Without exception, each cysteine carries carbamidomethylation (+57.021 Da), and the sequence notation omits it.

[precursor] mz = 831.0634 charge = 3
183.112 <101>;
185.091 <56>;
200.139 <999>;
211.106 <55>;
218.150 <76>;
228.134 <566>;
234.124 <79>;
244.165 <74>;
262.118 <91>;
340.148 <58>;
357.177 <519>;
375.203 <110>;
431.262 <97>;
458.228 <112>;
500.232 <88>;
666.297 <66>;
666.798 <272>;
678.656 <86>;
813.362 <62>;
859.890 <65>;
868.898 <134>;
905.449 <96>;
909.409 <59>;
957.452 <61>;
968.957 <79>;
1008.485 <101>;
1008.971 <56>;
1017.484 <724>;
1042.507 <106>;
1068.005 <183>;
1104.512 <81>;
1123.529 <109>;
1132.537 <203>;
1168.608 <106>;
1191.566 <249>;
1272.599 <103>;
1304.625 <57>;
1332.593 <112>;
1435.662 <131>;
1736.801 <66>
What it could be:
#1 NIETPSISDVYTEHSCQVNVAK	0.99
Chemical formula: C105H167N29O39S
Theoretical neutral mass: 2490.1697 Da
Matched intensity: 75%
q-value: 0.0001
From protein: Actin-interacting protein 1 (PSYICH_LOCUS10029, A0A9P0GHV1)
Species: Psylliodes chrysocephalus
Precursor neutral mass: 2490.168 Da
Order not fixed by the main ion series: N1-I2, S6-I7, S8-D9, T12-E13, S15-V18, N19-V20, A21-K22
Marked peaks: 185.091 (internal-PS) | 200.139 (a2) | 211.106 (b2-17) | 218.150 (y2) | 228.134 (b2) | 340.148 (b3-17) | 357.177 (b3) | 431.262 (y4) | 458.228 (b4) | 500.232 (internal-PSISD) | 859.890 (y15-18(2+)) | 868.898 (y15(2+)) | 905.449 (y8) | 957.452 (b9) | 968.957 (y17(2+)) | 1008.485 (y18-18(2+)) | 1008.971 (y18-17(2+)) | 1017.484 (y18(2+)) | 1042.507 (y9) | 1068.005 (y19(2+)) | 1123.529 (y20-18(2+)) | 1132.537 (y20(2+)) | 1272.599 (y11) | 1435.662 (y12) | 1736.801 (y15)

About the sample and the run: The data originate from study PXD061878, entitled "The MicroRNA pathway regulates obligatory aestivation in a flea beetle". organism=Psylliodes chrysocephalus. The sample: material: whole body, adult females (pool of 4). Protein digestion was performed with trypsin. Spectra were acquired by HCD fragmentation; the instrument was Q Exactive.